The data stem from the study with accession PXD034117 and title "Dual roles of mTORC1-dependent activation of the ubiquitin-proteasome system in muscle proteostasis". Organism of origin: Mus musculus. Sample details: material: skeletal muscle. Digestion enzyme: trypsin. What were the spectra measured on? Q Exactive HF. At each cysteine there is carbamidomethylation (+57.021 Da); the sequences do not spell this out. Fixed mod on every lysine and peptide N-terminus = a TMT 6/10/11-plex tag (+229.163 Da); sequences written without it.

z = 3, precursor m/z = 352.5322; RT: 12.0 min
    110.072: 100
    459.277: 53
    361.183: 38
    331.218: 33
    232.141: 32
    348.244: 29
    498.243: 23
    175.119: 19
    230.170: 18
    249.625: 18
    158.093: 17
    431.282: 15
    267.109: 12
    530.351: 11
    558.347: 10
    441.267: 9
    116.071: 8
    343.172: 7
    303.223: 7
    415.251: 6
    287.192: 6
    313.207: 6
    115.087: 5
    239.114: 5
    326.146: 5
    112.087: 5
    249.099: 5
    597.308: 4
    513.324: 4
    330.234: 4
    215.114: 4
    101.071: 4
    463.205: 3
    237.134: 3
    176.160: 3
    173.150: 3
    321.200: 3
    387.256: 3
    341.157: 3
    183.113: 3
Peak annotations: 101.071 is Imm-Q; 110.072 is Imm-H; 112.087 is Imm-R-NH3; 158.093 is y1-NH3; 175.119 is y1; 215.114 is y2-NH3; 230.170 is cleaved tag; 232.141 is y2; 237.134 is internal VH; 239.114 is internal HE-CO; 249.099 is internal HE-H2O; 249.625 is y4^2+; 267.109 is internal HE; 303.223 is a1; 331.218 is b1; 343.172 is y3-H2O; 361.183 is y3; 431.282 is a2; 441.267 is b2-H2O; 459.277 is b2; 498.243 is y4; 530.351 is a3; 558.347 is b3; 597.308 is y5
Match: TQVHEGR
Estimated confidence: 0.99
Next best: none
PTMs: only the fixed ones | Calculated monoisotopic mass: 1054.5722 Da | Protein: Basement membrane-specific heparan sulfate proteoglycan core protein (Hspg2, Q05793) | Residues: 1964-1970 | Measured neutral mass: 1054.575 Da